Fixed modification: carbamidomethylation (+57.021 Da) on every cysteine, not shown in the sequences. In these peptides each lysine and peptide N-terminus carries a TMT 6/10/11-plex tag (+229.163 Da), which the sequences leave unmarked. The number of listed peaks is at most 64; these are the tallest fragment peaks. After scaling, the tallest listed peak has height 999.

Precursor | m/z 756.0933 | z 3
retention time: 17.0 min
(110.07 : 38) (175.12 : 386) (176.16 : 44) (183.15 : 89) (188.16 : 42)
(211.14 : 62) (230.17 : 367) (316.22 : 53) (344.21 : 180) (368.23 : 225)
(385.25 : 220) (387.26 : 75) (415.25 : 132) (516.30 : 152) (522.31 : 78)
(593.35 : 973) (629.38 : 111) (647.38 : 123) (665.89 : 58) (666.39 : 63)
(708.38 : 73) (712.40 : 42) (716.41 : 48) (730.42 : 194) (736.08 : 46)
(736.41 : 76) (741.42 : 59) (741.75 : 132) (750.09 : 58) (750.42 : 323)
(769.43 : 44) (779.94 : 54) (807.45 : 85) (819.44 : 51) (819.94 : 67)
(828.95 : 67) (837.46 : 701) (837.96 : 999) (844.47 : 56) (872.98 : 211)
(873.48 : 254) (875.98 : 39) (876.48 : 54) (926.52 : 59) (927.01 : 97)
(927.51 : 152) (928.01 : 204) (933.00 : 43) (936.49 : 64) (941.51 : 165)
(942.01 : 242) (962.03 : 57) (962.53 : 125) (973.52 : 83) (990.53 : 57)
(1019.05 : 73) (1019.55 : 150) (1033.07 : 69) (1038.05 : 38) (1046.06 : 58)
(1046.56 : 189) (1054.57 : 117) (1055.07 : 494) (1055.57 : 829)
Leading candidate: NATLTNEKEVDAHPIR (prob. 0.65); NATLTNEKEVDAHPLR (prob. 0.25)
I/L variants: identical fragment masses.
Observed mass: 2265.258 Da
Interpreted peaks (top candidate):
837.96 b11^2+i
593.35 y5
837.46 b11^2
175.12 y1
230.17 tag ion
750.42 parent-NH3^3
873.48 b12^2+i
942.01 b13^2+i
368.23 y3-NH3
385.25 y3
872.98 b12^2
928.01 y14^2+3i
344.21 b1
941.51 b13^2
516.30 b3
927.51 y14^2+2i
415.25 b2
962.53 y15^2+i
647.38 y9^2
629.38 b4
927.01 y14^2+i
183.15 int(PI-CO)
807.45 y7
973.52 b7
522.31 y4
387.26 a2
708.38 y6
828.95 b11-NH3^2
819.94 y12^2+i
936.49 y8
666.39 b8^2+i
211.14 int(PI)
926.52 y14^2
750.09 parent-H2O^3
665.89 b8^2
962.03 y15^2
844.47 b6
779.94 b10^2
876.48 y13^2+i
316.22 a1
819.44 y12^2
933.00 b13-NH3^2
875.98 y13^2
110.07 Imm-H
1038.05 b15-NH3^2

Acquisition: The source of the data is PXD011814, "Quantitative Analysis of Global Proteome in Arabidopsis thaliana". The sample derives from Arabidopsis thaliana. Recorded for this sample: material: seedling. Protease: trypsin. The instrument in this experiment was Q Exactive; ions were fragmented by HCD.